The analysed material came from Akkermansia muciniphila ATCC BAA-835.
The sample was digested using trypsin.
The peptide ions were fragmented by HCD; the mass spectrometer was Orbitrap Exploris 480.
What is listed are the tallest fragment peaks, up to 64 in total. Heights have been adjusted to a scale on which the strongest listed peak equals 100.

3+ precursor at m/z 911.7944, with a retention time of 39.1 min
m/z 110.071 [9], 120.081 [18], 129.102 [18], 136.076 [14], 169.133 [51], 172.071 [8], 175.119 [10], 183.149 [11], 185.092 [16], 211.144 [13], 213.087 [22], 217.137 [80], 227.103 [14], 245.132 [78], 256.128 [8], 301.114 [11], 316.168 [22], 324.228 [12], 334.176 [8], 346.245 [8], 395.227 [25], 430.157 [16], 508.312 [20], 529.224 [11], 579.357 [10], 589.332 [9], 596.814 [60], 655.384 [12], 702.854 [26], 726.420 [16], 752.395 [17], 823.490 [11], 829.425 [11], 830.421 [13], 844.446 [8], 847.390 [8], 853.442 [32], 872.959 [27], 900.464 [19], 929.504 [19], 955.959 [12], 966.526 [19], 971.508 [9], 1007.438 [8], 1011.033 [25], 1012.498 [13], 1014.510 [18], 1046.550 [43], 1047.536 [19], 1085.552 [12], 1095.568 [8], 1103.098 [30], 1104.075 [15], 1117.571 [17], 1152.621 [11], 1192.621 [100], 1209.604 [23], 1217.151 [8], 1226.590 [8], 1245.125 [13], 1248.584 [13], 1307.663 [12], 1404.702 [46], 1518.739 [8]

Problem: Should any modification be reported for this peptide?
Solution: No modification to report.

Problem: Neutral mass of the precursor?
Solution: Neutral mass = 3 × (m/z − 1.00728) = 2732.361 Da.

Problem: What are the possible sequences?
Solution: LMAPSPIIFACANPDPEITYQDAKK
Posterior probability: 99%

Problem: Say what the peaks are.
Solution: y(3) (346.245), y(5) (589.332), y(6) (752.395), y(7) (853.442), y(8) (966.526), y(9) (1095.568), y(10) (1192.621), y(10)²⁺ (596.814), y(12) (1404.702), y(12)²⁺ (702.854), y(13) (1518.739), y(17)²⁺ (955.959), y(18)²⁺ (1012.498), y(20)²⁺ (1117.571), y(22)²⁺ (1209.604), y(23)²⁺ (1245.125), y(23)³⁺ (830.421), b(2) (245.132), b(3) (316.168), y(1)-H2O (129.102), a(2) (217.137), internal PI-CO (183.149), internal PS (185.092), internal PI (211.144), internal PD (213.087), internal PE (227.103), internal APS (256.128), internal PII (324.228), internal PSPI (395.227), internal PSPII (508.312), internal PSPIIF (655.384), Imm-F (120.081), Imm-Y (136.076)